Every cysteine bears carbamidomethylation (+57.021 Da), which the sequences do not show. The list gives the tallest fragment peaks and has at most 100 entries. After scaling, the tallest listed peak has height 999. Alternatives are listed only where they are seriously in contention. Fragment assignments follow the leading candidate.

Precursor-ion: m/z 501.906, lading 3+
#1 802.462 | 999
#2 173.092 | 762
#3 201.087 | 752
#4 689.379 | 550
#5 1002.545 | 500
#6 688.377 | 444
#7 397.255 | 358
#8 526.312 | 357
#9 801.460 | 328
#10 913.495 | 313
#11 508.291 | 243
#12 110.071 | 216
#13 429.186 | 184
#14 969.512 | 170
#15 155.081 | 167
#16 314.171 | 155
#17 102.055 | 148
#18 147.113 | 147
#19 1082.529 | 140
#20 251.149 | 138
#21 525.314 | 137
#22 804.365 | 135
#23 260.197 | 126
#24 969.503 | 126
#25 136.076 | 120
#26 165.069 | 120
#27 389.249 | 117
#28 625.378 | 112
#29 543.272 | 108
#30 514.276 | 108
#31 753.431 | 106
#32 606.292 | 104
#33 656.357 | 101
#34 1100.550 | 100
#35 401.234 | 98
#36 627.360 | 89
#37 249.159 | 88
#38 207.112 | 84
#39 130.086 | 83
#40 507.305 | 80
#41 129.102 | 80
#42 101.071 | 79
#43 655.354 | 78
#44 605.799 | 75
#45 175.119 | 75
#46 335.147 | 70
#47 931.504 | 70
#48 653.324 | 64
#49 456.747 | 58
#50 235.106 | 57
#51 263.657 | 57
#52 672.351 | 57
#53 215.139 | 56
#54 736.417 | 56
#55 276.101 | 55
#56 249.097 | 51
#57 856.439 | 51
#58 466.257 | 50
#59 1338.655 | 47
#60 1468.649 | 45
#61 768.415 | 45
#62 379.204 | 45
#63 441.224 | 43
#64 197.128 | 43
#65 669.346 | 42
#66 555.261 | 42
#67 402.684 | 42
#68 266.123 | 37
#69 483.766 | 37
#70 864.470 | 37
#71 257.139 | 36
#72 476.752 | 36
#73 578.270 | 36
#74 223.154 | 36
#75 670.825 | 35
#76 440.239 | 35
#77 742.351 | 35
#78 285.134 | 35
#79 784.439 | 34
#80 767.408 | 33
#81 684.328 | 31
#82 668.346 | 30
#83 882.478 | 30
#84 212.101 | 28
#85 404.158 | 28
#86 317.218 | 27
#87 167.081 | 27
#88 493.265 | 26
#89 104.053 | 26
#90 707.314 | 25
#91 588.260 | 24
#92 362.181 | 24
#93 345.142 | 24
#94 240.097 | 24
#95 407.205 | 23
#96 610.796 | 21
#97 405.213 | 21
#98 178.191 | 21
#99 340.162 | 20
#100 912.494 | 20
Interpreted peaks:
immonium Q 101.071
immonium E 102.055
immonium M 104.053
immonium H 110.071
y1 175.119
b2-CH4SO 212.101
y4 2+ 263.657
b2 276.101
b3-CH4SO 340.162
y3 389.249
b3 404.158
y4 526.312
y10-H2O 2+ 605.799
y10-NH3 2+ 606.292
y5 625.378
y6 753.431
y7-H2O 864.470
y7 882.478
y8 969.512
y9-H2O 1082.529
y9 1100.550
y11-H2O 1338.655
First choice: M(ox)QQMSEQVHTLR, high, 99%
Matched intensity: 18%
Backbone bonds with an ion: 9 of 11
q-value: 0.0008
Neutral mass: 1502.696 Da
Order taken from the database: M1-Q2, T10-L11
Further peaks fit a co-eluting peptide: AELYQHLK, charge 2, m/z 501.27; its peaks: y1 147.113, b2 201.087, y2 260.197, b3 314.171, y3 397.255, y4 525.314, y5 688.377, b6 742.351, y6 801.460

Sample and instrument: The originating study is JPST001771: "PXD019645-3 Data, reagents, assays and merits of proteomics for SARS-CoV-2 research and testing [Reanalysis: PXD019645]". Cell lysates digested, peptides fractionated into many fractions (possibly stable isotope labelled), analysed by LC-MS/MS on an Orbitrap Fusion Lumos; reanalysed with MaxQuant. Conditions of this sample: material: cells. Digestion protease: trypsin. Analysis was carried out on Orbitrap Fusion Lumos.